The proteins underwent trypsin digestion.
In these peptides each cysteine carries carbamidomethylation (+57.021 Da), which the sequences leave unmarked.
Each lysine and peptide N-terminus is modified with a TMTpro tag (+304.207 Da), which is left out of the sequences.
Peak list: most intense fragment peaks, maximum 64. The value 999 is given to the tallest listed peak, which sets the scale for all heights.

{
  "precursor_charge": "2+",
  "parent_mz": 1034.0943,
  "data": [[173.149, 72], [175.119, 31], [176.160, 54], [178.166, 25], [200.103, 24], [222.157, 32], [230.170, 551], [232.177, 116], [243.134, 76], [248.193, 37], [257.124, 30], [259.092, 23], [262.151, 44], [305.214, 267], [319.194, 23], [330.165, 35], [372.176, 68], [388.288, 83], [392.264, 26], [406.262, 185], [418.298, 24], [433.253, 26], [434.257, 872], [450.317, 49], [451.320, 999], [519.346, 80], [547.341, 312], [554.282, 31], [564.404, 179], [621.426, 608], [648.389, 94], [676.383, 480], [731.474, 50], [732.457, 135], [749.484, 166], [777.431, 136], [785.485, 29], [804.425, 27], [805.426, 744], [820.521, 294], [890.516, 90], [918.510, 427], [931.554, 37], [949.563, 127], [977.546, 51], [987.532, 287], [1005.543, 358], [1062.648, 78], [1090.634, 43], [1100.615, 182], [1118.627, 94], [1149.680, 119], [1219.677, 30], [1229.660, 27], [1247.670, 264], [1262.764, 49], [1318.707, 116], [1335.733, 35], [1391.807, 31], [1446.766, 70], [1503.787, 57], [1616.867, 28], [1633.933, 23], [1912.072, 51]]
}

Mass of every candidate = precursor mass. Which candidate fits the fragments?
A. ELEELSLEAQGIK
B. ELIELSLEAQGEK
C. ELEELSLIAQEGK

Answer: A (ELEELSLEAQGIK). Matching the b and y ions to the spectrum gives 23 for A, 5 for B and 15 for C.

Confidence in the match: near certain
Annotated peaks: {"200.103": "internal AQ", "243.134": "internal LE", "257.124": "internal AQG", "259.092": "internal EE", "305.214": "intact tag", "330.165": "internal ELS", "372.176": "internal LEE", "406.262": "a1", "434.257": "b1", "451.320": "y1", "519.346": "a2", "547.341": "b2", "564.404": "y2", "621.426": "y3", "648.389": "a3", "676.383": "b3", "731.474": "y4-H2O", "732.457": "y4-NH3", "749.484": "y4", "777.431": "a4", "805.426": "b4", "820.521": "y5", "890.516": "a5", "918.510": "b5", "931.554": "y6-H2O", "949.563": "y6", "977.546": "a6", "987.532": "b6-H2O", "1005.543": "b6", "1062.648": "y7", "1090.634": "a7", "1100.615": "b7-H2O", "1118.627": "b7", "1149.680": "y8", "1219.677": "a8", "1229.660": "b8-H2O", "1247.670": "b8", "1262.764": "y9", "1318.707": "b9", "1391.807": "y10", "1446.766": "b10", "1503.787": "b11", "1616.867": "b12", "1633.933": "y12"}